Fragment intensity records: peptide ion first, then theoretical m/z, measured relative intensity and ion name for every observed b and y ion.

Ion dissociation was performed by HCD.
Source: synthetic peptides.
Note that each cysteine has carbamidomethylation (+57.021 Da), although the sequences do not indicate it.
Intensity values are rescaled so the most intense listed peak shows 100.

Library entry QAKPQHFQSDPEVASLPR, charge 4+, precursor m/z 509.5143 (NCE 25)
[175.119, 2] [y1]|[272.172, 19] [y2]|[321.700, 3] [y6 2+]|[385.256, 10] [y3]|[389.856, 3] [b10 3+]|[422.207, 3] [b11 3+]|[434.748, 2] [y8 2+]|[465.221, 3] [b12 3+]|
[472.288, 58] [y4]|[543.325, 64] [y5]|[584.281, 35] [b10 2+]|[632.807, 11] [b11 2+]|[642.393, 14] [y6]|[697.328, 100] [b12 2+]|[746.863, 23] [b13 2+]|[782.381, 3] [b14 2+]|
[825.897, 1] [b15 2+]|[1167.554, 3] [b10]

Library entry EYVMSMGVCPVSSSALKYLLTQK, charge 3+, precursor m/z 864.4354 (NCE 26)
[147.113, 2] [y1]|[275.171, 3] [y2]|[293.113, 53] [b2]|[376.219, 8] [y3]|[392.182, 38] [b3]|[489.303, 3] [y4]|[523.222, 4] [b4]|[602.387, 3] [y5]|
[610.254, 3] [b5]|[626.369, 1] [y11 2+]|[669.885, 3] [y12 2+]|[719.419, 2] [y13 2+]|[741.295, 3] [b6]|[765.451, 2] [y6]|[767.946, 25] [y14 2+]|[798.316, 2] [b7]|
[847.961, 60] [y15 2+]|[893.545, 3] [y7]|[897.495, 15] [y16 2+]|[926.006, 100] [y17 2+]|[991.526, 43] [y18 2+]|[1035.042, 81] [y19 2+]|[1100.562, 62] [y20 2+]|[1150.097, 17] [y21 2+]|
[1164.699, 3] [y10]|[1251.731, 5] [y11]|[1338.763, 6] [y12]|[1534.884, 14] [y14]|[1694.915, 3] [y15]

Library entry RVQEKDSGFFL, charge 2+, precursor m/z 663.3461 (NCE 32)
[132.102, 5] [y1]|[256.177, 10] [b2]|[279.170, 89] [y2]|[378.704, 13] [b6 2+]|[384.235, 39] [b3]|[422.220, 10] [b7 2+]|[450.730, 10] [b8 2+]|[513.278, 50] [b4]|
[524.265, 58] [b9 2+]|[597.799, 42] [b10 2+]|[641.373, 34] [b5]|[756.400, 63] [b6]|[843.432, 18] [b7]|[900.453, 48] [b8]|[1047.522, 100] [b9]

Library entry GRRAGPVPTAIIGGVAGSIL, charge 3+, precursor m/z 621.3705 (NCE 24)
[132.102, 19] [y1]|[245.186, 21] [y2]|[389.239, 3] [y4]|[460.277, 4] [y5]|[538.820, 5] [b11 2+]|[595.362, 12] [b12 2+]|[623.873, 4] [b13 2+]|[652.383, 36] [b14 2+]|
[701.917, 72] [b15 2+]|[737.436, 26] [b16 2+]|[765.947, 26] [b17 2+]|[809.463, 100] [b18 2+]|[866.005, 42] [b19 2+]